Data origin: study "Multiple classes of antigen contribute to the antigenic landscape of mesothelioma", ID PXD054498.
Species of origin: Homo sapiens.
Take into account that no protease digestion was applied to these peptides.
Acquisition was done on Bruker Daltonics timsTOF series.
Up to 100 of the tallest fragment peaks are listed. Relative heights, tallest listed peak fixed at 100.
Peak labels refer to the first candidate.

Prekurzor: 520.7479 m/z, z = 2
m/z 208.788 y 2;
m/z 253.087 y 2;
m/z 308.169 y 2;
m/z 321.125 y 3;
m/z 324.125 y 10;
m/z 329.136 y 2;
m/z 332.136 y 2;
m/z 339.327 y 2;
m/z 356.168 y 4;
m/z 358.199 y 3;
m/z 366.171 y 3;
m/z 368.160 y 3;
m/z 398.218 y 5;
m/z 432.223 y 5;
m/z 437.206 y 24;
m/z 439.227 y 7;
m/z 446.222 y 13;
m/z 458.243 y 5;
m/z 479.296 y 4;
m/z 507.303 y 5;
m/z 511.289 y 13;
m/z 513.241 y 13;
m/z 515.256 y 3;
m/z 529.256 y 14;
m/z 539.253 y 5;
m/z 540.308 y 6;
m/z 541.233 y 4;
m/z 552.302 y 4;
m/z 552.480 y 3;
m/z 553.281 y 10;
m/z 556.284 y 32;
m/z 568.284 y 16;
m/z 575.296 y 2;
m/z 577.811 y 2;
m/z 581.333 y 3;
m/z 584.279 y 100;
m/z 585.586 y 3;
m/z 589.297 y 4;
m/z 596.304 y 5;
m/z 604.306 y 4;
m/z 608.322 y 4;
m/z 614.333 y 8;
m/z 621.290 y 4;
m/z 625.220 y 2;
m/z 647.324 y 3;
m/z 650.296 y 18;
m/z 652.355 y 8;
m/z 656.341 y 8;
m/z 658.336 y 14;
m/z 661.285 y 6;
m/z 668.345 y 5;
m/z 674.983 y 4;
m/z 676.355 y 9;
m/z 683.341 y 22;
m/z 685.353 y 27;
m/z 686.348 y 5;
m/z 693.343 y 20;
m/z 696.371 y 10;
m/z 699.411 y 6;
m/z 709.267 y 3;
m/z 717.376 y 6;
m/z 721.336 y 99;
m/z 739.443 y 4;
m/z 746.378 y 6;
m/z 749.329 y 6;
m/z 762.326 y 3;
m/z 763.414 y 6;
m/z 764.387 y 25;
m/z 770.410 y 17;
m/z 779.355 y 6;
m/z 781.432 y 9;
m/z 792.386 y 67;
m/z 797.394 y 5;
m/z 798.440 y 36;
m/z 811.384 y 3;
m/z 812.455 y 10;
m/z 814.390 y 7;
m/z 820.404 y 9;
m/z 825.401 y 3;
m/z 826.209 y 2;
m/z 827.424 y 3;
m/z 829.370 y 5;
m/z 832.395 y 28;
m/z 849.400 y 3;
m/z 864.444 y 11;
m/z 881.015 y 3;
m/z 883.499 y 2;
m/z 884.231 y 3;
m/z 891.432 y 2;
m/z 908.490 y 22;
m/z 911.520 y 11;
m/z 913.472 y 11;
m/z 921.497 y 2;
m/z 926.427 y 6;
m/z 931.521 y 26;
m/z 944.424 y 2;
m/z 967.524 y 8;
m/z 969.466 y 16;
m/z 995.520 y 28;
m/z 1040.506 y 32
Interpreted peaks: y_5 at 604.306 | y_6 at 717.376 | y_7 at 832.395 | y_8 at 969.466 | b_3 at 324.125 | b_4 at 437.206 | b_5 at 584.279 | b_6 at 721.336 | b_7 at 792.386 | b_8 at 891.432 | b_8++ at 446.222 | y_7-H2O at 814.390 | a_5 at 556.284 | a_6 at 693.343 | a_7 at 764.387 | internal HAV at 308.169 | internal FHA at 356.168 | internal HDL at 366.171 | internal LFH at 398.218 | internal HDLF at 513.241
Likeliest peptide: AHDLFHAVM [firm]
PTMs: none
Formula: C47H69N13O12S
Explained intensity: 44%
Species: Homo sapiens
Measured neutral mass: 1039.481 Da